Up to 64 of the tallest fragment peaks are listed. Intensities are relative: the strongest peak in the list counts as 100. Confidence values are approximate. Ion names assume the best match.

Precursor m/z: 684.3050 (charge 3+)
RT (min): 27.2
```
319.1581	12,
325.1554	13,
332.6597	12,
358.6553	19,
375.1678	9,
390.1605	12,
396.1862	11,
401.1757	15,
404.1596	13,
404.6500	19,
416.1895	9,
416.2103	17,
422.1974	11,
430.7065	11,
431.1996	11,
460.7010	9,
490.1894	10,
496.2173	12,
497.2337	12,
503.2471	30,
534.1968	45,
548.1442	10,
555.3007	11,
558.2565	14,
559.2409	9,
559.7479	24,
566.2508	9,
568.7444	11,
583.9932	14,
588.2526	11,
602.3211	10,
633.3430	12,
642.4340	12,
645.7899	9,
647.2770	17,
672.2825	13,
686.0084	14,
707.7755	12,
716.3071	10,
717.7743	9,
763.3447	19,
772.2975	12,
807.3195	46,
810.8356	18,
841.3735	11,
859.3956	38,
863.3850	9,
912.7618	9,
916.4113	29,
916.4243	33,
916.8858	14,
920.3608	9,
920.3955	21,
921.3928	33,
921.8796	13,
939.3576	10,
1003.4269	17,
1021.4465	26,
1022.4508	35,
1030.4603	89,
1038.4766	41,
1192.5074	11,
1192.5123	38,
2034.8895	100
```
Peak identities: 319.1581 (y3 +DGK) | 416.2103 (y4 +P) | 503.2471 (y5 +S) | 602.3211 (y6 +V) | 859.3956 (y8 +PC[+57.0215]) | 916.4243 (y9 +G) | 1030.4603 (y10 +N) | 566.2508 (y11++ +T) | 534.1968 (b4) | 647.2770 (b5 +I) | 807.3195 (b6 +C[+57.0215]) | 404.1596 (b6++) | 920.3955 (b7 +I) | 460.7010 (b7++) | 1021.4465 (b8 +T) | 1192.5074 (b10 +NG) | 841.3735 (y8-H2O) | 1003.4269 (b8-H2O) | 559.2409 (b9-H2O++) | 588.2526 (b10-NH3++) | 716.3071 (b12-H2O++) | 375.1678 (C[+57.0215]IT internal)
First choice: M[+15.9949]DRDIC[+57.0215]ITNGPC[+57.0215]VSPDGK
Confidence: 0.99
PTMs: oxidation on M1, carbamidomethylation on C6 and carbamidomethylation on C12
Elemental formula: C81H135N25O31S3
Theoretical neutral mass: 2049.8918 Da
Intensity explained: 40%
Protein match: D-xylonolactone lactonase (xylC, Q9A9Z1)
Position in protein: 137-154
Precursor neutral mass: 2049.893 Da

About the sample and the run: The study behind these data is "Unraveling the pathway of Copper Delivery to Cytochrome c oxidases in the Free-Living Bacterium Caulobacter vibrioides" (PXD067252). The sample was sourced from Caulobacter vibrioides NA1000. Conditions of this sample: strain: NA1000; material: whole cells. The proteins were cleaved with trypsin. Instrument | timsTOF Pro.